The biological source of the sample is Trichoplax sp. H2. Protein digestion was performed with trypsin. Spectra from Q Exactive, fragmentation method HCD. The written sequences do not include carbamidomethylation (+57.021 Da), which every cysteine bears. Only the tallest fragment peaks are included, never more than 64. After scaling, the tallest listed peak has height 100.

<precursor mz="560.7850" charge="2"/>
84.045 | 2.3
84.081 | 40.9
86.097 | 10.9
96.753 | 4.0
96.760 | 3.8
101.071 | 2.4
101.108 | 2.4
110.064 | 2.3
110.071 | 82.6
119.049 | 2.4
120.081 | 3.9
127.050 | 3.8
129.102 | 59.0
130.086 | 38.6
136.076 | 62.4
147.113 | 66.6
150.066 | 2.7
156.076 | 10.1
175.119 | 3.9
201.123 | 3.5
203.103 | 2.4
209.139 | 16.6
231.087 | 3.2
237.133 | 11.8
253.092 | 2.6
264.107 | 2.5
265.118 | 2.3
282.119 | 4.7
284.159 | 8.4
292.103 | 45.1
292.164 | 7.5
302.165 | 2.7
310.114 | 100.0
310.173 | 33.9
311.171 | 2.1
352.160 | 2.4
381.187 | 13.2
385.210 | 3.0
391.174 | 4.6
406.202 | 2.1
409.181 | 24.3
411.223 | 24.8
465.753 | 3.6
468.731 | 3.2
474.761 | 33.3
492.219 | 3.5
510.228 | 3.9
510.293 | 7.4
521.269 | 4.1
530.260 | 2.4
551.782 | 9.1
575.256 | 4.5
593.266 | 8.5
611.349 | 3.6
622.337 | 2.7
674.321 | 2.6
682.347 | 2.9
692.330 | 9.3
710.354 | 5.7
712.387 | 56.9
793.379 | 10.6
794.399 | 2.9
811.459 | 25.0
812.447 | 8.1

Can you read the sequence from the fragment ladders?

Neutral mass 1119.555 Da (precursor m/z 560.7850, 2+).

y ladder, read from the C-terminal end, beginning with water plus a proton (19.018):
y1 147.113: +128.095 = K
y2 310.173: +163.060 = Y
y3 411.223: +101.050 = T
y4 510.293: +99.070 = V
y5 611.349: +101.056 = T
y6 712.387: +101.038 = T
y7 811.459: +99.072 = V
From the final y ion to the whole peptide (MH+): 309.10 = residues left unassigned

b-ion ladder, read starting at the N-terminus, from a single proton (1.007):
b? 310.114: +309.107 = residues left unassigned
b? 409.181: +99.067 = V
b? 510.228: +101.047 = T
b? 710.354: +200.126 = tentatively L/I + S, or T + V, order unknown
Mass difference, last b ion to MH+ minus H2O: 392.20 = residues left unassigned

That gives (309.107 Da)VTTVTYK; these steps do not settle the rest.

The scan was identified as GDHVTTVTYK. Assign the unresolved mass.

309.107 = GDH (calculated 309.107)
Calculated mass 1119.556 Da; observed 1119.555 Da.

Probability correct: 0.99
Annotated peaks:
mz,ion
84.08,immonium K-NH3
101.11,immonium K
110.07,immonium H
129.10,y_1-H2O
130.09,y_1-NH3
136.08,immonium Y
147.11,y_1
201.12,internal VT
203.10,internal TT
209.14,internal HV-CO
237.13,internal HV
253.09,internal DH
265.12,internal TY
282.12,a_3
292.10,b_3-H2O
292.16,y_2-H2O
310.11,b_3
310.17,y_2
352.16,internal DHV
381.19,a_4
391.17,b_4-H2O
406.20,b_8++
409.18,b_4
411.22,y_3
465.75,y_8-H2O++
474.76,y_8++
492.22,b_5-H2O
510.23,b_5
510.29,y_4
551.78,parent-H2O++
593.27,b_6-H2O
611.35,y_5
682.35,a_7
692.33,b_7-H2O
710.35,b_7
712.39,y_6
793.38,b_8-H2O
811.46,y_7